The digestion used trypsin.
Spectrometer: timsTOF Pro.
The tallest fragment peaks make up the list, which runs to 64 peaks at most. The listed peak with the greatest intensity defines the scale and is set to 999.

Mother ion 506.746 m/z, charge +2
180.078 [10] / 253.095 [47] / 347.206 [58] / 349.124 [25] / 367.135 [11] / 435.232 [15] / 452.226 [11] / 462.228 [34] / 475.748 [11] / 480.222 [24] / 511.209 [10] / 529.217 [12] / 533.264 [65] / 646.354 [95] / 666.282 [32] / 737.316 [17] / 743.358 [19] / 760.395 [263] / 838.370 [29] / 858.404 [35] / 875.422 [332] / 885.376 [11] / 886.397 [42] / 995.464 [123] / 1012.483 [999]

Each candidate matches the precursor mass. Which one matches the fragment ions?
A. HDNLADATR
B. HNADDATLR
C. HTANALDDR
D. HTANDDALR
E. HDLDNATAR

Choice A, HDNLADATR. Matched ions (b and y): 12 for A, 2 for B, 2 for C, 2 for D and 6 for E.

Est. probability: 99%
Fragment ions: 347.206: y(3); 462.228: y(4); 533.264: y(5); 646.354: y(6); 760.395: y(7); 875.422: y(8); 253.095: b(2); 367.135: b(3); 480.222: b(4); 666.282: b(6); 737.316: b(7); 838.370: b(8); 743.358: y(7)-17; 858.404: y(8)-17; 349.124: b(3)-18; 452.226: a(4); 1012.483: prec